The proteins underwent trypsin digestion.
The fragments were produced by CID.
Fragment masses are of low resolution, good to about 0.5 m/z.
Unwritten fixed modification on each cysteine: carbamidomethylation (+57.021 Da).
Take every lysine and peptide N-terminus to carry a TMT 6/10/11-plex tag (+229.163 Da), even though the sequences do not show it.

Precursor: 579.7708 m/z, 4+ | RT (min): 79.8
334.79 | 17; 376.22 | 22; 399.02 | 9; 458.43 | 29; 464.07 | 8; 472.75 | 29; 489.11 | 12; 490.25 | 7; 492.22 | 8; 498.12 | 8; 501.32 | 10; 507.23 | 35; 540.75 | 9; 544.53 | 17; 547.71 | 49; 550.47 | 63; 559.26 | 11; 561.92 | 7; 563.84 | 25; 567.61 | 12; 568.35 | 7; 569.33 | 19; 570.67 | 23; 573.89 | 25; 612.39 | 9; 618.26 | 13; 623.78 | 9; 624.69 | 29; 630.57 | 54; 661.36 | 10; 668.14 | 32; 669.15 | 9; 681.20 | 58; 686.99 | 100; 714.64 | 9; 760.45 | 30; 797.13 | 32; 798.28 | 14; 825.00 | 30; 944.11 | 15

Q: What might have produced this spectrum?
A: THNSALEYNIFEGM[+15.9949]ECR
Chance of being right: 99%

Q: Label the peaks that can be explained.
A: b10 2+ = 686.99 | b9 2+ = 630.57 | y5 = 668.14 | y6 = 797.13 | b12 2+ = 825.00 | b11 2+ = 760.45 | y7 2+ = 472.75 | y7 = 944.11 | y6 isotope = 798.28 | y6 2+ = 399.02 | y3 = 464.07 | b7 2+ = 492.22

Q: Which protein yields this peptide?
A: Dihydropyrimidinase-related protein 2 (Dpysl2, O08553, Mus musculus), residues 424 to 440.

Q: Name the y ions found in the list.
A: y3, y5, y6 and y7.

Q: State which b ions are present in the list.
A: b7, b9, b10, b11 and b12.

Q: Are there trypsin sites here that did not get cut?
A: No.